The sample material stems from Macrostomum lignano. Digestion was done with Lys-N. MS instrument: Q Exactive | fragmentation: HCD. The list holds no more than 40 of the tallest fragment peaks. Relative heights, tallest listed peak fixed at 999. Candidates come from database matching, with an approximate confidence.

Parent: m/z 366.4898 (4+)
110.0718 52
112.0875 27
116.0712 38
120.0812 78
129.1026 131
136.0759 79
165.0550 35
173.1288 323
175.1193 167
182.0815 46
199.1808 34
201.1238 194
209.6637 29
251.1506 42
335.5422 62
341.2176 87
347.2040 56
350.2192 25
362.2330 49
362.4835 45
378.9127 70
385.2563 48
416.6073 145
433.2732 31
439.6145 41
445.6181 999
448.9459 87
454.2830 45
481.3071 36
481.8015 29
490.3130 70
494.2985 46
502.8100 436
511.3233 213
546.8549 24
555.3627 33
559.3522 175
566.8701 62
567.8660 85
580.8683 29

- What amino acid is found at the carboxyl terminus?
  It is arginine (R).

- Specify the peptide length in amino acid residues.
  Its length is 13 residues.

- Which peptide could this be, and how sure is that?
  KSLLPGRRGLPLR 0.99

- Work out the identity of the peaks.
  445.6181 y12^3; 502.8100 y9-NH3^2; 173.1288 int(SL-CO); 511.3233 y9^2; 201.1238 int(SL); 559.3522 y10-NH3^2; 175.1193 y1; 416.6073 y11^3; 341.2176 y9^3; 567.8660 y10^2; 378.9127 y10^3; 362.2330 prec-NH3^4; 385.2563 y3; 362.4835 prec-NH3^4+i; 454.2830 y8-NH3^2; 555.3627 y5; 112.0875 imm(R-NH3)

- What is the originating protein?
  Adhesion protein 2 (A0A411ACY6), residues 1989 to 2001; the same sequence is also encoded elsewhere (other genes: 5).

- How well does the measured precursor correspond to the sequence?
  Error +3.1 ppm vs. calculated m/z 366.4887.